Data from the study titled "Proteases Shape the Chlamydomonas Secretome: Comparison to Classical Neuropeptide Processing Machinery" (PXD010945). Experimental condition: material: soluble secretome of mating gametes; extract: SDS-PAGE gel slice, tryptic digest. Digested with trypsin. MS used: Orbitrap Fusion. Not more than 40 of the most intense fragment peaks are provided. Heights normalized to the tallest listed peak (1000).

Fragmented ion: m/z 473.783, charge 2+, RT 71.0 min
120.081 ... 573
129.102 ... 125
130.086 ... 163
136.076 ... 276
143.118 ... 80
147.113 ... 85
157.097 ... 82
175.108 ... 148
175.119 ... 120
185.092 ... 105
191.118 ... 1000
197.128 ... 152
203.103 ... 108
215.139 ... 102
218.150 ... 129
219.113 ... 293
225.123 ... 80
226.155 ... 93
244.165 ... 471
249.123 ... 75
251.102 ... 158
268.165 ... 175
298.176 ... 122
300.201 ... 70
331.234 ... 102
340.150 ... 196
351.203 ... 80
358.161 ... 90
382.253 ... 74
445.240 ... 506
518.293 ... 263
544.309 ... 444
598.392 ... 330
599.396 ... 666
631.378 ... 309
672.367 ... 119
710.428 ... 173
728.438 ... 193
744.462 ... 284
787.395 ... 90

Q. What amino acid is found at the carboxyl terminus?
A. Arginine (R)

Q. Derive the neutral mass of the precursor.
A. Using (m/z − 1.00728) × 2, the mass is 945.551 Da.

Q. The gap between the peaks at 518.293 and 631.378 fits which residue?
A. The residue matching the gap of 113.085 is leucine or isoleucine (L/I), residue mass 113.084.

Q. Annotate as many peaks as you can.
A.
y5 631.378
y6 744.462
y4 518.293
a2 175.108
b3-H2O 298.176
y1 175.119
b2 203.103
b2-H2O 185.092

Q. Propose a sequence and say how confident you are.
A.
1. TTLLTLER, 0.99

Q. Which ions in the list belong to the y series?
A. y1, y4, y5 and y6.

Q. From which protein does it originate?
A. Phosphoribosyl-AMP cyclohydrolase domain-containing protein (CHLRE_13g576650v5, A0A2K3D041), residues 132 to 139.

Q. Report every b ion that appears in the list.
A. b2.